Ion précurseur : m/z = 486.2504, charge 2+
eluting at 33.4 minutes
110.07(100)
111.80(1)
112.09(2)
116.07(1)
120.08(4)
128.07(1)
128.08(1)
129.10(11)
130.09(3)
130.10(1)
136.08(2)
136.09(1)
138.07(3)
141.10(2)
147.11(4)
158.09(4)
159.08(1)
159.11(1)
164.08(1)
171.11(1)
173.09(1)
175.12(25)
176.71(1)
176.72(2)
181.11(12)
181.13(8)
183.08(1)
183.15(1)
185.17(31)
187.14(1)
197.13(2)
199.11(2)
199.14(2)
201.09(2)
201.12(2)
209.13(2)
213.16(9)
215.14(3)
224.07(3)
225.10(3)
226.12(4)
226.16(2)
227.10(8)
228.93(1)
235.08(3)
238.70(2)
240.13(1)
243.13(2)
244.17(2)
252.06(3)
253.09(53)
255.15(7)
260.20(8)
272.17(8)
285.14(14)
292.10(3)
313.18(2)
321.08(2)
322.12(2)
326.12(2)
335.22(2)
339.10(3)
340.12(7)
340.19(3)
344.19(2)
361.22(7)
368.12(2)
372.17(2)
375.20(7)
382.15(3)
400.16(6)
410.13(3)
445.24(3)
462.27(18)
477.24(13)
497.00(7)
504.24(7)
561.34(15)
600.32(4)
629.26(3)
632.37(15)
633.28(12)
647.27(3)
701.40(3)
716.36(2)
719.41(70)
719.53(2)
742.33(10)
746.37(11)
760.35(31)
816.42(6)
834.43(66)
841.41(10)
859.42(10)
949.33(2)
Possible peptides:
* HDSAVTSVR (very strong, 99%)
Molecular formula: C39H66N14O15 | Bonds covered: 7 of 8 | From protein: DDB1- and CUL4-associated factor 4 (DCAF4, Q8WV16) | Organism: Homo sapiens | Precursor neutral mass: 970.486 Da
Peaks accounted for:
- 110.07: H immonium
- 112.09: R-NH3 immonium
- 158.09: y1-NH3+
- 159.08: int SA
- 171.11: int AV
- 175.12: y1+
- 201.12: int VT
- 225.10: a2+
- 235.08: b2-H2O+
- 253.09: b2+
- 322.12: b3-H2O+
- 340.12: b3+
- 344.19: y3-NH3+
- 361.22: y3+
- 445.24: y4-NH3+
- 462.27: y4+
- 477.24: parent-H2O++
- 561.34: y5+
- 632.37: y6+
- 701.40: y7-H2O+
- 719.41: y7+
- 816.42: y8-H2O+
- 834.43: y8+

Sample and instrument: Derived from Homo sapiens. Fragmentation was carried out by HCD.